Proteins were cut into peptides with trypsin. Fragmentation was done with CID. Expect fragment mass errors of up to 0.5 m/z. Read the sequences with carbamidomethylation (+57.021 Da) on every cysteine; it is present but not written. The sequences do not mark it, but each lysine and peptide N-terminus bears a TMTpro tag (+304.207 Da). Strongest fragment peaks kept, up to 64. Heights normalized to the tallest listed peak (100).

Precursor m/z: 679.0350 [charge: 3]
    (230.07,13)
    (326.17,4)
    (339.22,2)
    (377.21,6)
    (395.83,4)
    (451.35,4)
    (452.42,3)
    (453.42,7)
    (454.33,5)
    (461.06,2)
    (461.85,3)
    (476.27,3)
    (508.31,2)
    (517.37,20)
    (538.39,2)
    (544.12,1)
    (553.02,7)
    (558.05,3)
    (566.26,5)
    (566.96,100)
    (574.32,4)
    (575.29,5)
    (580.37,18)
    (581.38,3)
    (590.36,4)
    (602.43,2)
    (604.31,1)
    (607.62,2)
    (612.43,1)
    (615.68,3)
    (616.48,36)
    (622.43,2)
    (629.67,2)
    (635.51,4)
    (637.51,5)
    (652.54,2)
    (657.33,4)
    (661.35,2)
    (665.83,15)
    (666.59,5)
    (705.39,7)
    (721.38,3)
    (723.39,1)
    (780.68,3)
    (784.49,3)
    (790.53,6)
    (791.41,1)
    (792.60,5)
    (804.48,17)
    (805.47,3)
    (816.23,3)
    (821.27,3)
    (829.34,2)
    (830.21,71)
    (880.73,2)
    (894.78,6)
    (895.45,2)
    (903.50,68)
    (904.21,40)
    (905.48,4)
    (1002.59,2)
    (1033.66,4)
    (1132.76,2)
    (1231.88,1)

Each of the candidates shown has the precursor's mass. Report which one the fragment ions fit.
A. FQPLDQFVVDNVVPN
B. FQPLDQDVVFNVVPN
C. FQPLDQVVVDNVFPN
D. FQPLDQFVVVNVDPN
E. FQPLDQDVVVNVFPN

The answer is FQPLDQVVVDNVFPN, option C. Matched b and y ion counts: 8 for A, 7 for B, 15 for C, 9 for D and 10 for E.

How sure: confident, 99%
Ions assigned: 566.96 is b7^2+ | 830.21 is b12^2+ | 903.50 is y8 or b13^2+ | 616.48 is b8^2+ | 517.37 is b6^2+ | 580.37 is b2 | 804.48 is y7 | 665.83 is b9^2+ | 230.07 is y2 | 705.39 is y6 | 377.21 is y3 | 790.53 is b4 | 590.36 is y5 | 1033.66 is b6 | 905.48 is b5 | 805.47 is y7 iso1 | 581.38 is b2 iso1 | 476.27 is y4 | 1002.59 is y9 | 1132.76 is b7 | 791.41 is b4 iso1